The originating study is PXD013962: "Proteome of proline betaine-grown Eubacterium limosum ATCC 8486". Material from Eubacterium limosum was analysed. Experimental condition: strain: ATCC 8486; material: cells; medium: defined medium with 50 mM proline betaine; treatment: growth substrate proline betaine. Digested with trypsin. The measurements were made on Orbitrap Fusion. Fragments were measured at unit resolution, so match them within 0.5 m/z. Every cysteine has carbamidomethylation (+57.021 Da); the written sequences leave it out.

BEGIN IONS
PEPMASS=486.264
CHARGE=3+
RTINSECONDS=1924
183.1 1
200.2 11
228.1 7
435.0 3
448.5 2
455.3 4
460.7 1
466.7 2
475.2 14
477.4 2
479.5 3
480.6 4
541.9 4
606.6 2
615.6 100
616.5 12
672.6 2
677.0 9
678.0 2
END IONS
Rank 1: NIFTIIEDNHLK
Estimated probability: 90%
Alternative assignments: n/a
Modified residues: none | Chemical formula: C66H105N17O20 | Calculated monoisotopic mass: 1455.7722 Da | Share of listed intensity explained: 71% | Backbone bonds with an ion: 3 of 11 | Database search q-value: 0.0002 | Species: Eubacterium limosum
Annotated peaks: 615.6 -> y10 2+, 200.2 -> a2, 228.1 -> b2, 480.6 -> precursor-H2O 3+, 541.9 -> y9 2+, 435.0 -> y7 2+